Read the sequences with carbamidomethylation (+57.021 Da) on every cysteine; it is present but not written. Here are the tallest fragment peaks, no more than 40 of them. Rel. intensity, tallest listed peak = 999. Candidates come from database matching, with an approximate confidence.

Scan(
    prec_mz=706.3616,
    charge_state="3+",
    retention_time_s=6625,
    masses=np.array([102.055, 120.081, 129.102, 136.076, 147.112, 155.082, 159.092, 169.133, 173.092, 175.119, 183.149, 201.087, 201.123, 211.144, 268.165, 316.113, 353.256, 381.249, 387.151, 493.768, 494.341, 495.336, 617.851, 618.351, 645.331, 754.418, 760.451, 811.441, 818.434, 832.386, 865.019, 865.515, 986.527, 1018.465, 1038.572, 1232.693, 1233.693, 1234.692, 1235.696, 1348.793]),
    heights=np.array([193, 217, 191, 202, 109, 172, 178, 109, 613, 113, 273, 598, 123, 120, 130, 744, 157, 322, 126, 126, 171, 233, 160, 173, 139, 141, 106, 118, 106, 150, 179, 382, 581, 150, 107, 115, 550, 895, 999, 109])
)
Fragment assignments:
102.055,imm. E
159.092,imm. W
175.119,y_1
493.768,y_10++
818.434,y_8
832.386,b_8
986.527,y_10
1018.465,b_9
Top candidate: GDKTMLDAWIPATEAAVTAR (highly likely, 90%)
Precursor mass error: +0.3 ppm; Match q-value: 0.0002; Neutral mass: 2116.063 Da; Order taken from the database: G1-A8, P11-A12, T13-A19

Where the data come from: The proteins underwent trypsin digestion. These are HCD spectra acquired on Orbitrap Exploris 480.